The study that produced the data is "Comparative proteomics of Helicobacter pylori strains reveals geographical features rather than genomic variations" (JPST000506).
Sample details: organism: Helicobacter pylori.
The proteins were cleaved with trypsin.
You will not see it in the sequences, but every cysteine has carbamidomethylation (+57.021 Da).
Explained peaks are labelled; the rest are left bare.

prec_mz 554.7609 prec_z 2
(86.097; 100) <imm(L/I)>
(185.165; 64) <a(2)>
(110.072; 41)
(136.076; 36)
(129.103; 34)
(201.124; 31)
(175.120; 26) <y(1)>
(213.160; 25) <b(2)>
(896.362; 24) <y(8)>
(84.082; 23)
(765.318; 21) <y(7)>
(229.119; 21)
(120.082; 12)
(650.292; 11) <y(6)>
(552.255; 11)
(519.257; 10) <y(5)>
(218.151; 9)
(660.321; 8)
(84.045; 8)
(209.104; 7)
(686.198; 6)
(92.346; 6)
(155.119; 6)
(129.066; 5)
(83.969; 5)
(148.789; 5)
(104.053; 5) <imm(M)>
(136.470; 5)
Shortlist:
1. IVMDMADSAR (prob. 0.99)
Mods: none | Theoretical neutral mass: 1107.5053 Da | Bond coverage: 5 of 9 | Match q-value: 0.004